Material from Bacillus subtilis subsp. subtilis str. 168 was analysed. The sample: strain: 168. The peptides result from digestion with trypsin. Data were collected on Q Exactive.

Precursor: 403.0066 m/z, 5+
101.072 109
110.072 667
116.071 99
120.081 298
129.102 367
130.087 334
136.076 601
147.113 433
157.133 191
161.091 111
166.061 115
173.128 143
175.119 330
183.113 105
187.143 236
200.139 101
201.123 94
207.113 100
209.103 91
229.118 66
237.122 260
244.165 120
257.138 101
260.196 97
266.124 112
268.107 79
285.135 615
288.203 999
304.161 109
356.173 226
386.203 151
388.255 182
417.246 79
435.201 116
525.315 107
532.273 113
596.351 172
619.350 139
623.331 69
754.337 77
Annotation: 147.11 = y1, 260.20 = y2, 388.26 = y4, 525.32 = y5, 596.35 = y6, 285.14 = b2, 356.17 = b3, 129.10 = y1-H2O, 130.09 = y1-NH3, 257.14 = a2, 209.10 = HA internal, 266.12 = AHG internal, 110.07 = H immonium, 120.08 = F immonium, 136.08 = Y immonium
Top candidate: FHALTSHDEITYAHGALK
Probability: 90%
Modifications: none
Theoretical neutral mass: 2009.9959 Da
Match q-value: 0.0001
From protein: Fumarate hydratase class II (fumC, P07343)
Protein positions: 263-280
Neutral mass: 2009.997 Da